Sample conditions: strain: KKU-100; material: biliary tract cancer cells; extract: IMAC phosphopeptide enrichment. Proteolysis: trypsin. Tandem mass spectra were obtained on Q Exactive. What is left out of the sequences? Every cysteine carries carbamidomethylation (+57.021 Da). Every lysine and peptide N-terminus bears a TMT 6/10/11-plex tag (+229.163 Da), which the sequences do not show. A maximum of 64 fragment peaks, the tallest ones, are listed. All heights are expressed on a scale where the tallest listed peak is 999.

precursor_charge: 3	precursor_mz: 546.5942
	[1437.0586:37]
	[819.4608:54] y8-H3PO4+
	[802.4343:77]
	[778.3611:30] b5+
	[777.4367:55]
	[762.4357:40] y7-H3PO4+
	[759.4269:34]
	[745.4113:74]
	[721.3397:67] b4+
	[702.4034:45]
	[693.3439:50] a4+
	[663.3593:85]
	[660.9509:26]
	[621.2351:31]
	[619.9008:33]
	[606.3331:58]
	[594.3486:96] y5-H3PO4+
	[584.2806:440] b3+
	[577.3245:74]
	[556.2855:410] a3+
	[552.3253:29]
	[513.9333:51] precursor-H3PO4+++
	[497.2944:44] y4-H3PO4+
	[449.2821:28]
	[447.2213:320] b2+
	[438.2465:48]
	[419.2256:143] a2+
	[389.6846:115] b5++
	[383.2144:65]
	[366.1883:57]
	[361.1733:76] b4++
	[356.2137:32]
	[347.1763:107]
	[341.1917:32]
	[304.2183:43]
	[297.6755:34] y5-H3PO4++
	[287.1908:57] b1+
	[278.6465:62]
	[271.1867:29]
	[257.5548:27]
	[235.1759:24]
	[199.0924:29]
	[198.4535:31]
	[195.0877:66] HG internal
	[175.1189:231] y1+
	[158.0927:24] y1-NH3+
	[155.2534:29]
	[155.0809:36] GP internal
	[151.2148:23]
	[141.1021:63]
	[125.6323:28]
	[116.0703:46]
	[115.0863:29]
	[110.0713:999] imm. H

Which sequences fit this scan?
{"GCHHGPAPPS(+79.97)RR": "99%"}

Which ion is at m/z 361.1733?
It is b4++ at m/z 361.1733: the first 4 residues (GCHH), charge 2+.